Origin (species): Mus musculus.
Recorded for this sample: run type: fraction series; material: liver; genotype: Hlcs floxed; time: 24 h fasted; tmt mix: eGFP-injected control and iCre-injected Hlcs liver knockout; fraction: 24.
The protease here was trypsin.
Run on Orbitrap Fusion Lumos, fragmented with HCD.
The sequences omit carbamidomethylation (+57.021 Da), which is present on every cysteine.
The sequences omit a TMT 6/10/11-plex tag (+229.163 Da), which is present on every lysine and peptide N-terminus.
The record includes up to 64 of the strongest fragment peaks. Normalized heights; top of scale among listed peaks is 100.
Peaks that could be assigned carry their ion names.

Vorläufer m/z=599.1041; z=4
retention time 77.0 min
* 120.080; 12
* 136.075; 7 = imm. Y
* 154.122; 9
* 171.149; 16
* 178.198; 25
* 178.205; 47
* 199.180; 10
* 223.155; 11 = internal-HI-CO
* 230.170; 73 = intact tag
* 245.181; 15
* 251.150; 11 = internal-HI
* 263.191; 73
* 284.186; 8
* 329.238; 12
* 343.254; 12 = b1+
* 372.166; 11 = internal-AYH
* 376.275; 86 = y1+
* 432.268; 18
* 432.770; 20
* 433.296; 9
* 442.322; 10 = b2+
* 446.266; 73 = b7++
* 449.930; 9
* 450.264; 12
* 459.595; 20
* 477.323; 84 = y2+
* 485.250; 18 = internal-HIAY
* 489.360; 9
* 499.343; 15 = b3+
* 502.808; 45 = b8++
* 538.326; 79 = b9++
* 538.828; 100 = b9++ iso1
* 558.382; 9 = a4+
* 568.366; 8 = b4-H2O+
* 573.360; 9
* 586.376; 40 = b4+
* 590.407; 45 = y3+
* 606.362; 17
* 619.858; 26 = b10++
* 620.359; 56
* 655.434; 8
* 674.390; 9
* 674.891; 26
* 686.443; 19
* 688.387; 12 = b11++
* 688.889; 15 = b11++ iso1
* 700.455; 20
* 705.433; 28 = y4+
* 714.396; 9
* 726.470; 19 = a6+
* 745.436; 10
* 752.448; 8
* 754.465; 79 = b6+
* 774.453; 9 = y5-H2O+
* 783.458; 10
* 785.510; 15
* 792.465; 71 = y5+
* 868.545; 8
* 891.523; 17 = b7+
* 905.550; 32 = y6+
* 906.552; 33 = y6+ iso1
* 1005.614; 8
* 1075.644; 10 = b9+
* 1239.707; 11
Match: LVGSPAHIAYHLLSDLTK
Confidence: secure
PTMs: only the fixed ones; Explained intensity: 66%; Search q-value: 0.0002; Protein: Acetyl-coenzyme A thioesterase (Acot12, Q9DBK0); Protein positions: 396-413; Order not fixed by the main ion series: P5-A6